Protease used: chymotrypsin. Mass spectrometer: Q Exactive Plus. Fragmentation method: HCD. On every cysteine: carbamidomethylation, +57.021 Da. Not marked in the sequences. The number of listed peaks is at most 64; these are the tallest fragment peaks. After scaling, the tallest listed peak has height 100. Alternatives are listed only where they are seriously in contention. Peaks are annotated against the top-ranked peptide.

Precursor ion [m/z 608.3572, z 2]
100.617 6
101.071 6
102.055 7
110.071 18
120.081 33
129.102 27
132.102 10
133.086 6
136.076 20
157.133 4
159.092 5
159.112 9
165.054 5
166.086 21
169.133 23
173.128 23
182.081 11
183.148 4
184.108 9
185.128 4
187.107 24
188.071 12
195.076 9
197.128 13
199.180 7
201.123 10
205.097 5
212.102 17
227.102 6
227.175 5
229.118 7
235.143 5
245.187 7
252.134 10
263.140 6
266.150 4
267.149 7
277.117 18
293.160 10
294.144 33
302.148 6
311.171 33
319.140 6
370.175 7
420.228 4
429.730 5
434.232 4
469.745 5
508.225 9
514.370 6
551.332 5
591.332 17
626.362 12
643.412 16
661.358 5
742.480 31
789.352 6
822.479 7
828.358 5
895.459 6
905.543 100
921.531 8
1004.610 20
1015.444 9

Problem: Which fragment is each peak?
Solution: 132.102 -> y1, 245.187 -> y2, 514.370 -> y4, 643.412 -> y5, 742.480 -> y6, 905.543 -> y7, 1004.610 -> y8, 551.332 -> y9²⁺, 212.102 -> b2, 311.171 -> b3, 429.730 -> b7²⁺, 227.175 -> y2-H2O, 195.076 -> b2-NH3, 293.160 -> b3-H2O, 294.144 -> b3-NH3, 184.108 -> a2, 169.133 -> PV-CO internal, 197.128 -> PV internal, 201.123 -> VE-CO internal, 229.118 -> VE internal, 235.143 -> VY-CO internal, 263.140 -> VY internal, 102.055 -> imm. E, 136.076 -> imm. Y

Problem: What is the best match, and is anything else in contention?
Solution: {"NPVYVERILL": 0.99}

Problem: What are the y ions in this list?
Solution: y1, y2, y4, y5, y6, y7, y8 and y9.

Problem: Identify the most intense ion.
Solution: m/z 905.543 is identified as y7, representing the last 7 residues (YVERILL), charge 1+.

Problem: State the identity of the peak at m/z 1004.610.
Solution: m/z 1004.610 is labelled y8, which refers to the last 8 residues (VYVERILL), charge 1+.